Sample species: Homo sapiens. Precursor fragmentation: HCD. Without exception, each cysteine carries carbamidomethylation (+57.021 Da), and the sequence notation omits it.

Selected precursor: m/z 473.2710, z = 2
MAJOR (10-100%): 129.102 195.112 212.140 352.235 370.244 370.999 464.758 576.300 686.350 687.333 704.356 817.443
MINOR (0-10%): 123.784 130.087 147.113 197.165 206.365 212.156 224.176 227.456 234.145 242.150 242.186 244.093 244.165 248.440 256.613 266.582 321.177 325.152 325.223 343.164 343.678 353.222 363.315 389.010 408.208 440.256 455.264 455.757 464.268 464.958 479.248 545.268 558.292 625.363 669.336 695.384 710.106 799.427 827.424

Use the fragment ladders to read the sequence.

In neutral form, the 2+ precursor at m/z 473.2710 has a mass of 944.527 Da.

y ladder (C-terminus first), start = water + proton (19.018):
y1 147.113: +128.095 = K
y2 234.145: +87.032 = S
y3 321.177: +87.032 = S
y4 408.208: +87.031 = S
y5 479.248: +71.040 = A
y6 576.300: +97.052 = P
y7 704.356: +128.056 = Q
y8 817.443: +113.087 = L/I
The whole peptide (MH+) lies 128.09 above the last y ion, matching K

b ladder as read from the N-terminus, with a proton (1.007) as the base:
b2 242.186: +241.179 = possibly K + L/I (order not shown)
b3 370.244: +128.058 = Q
b(n) 625.363: +255.119 = unidentified residues
b(n) 799.427: +174.064 = a mass that would fit S + S
Last b ion to whole peptide (MH+, less water): 128.10 = K

For the matched peptide, KLQPASSSK, the calculated mass is 944.529 Da. Telling L from I takes more than these masses.

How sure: 99%
Labelled peaks:
* 129.10 = y1-18
* 130.09 = y1-17
* 147.11 = y1
* 224.18 = b2-18
* 234.15 = y2
* 242.15 = internal LQ
* 242.19 = b2
* 321.18 = y3
* 343.16 = internal PASS
* 343.68 = y7-18^2
* 352.24 = b3-18
* 353.22 = b3-17
* 370.24 = b3
* 408.21 = y4
* 464.27 = precursor-18^2
* 464.76 = precursor-17^2
* 479.25 = y5
* 558.29 = y6-18
* 576.30 = y6
* 625.36 = b6
* 686.35 = y7-18
* 687.33 = y7-17
* 704.36 = y7
* 799.43 = b8
* 817.44 = y8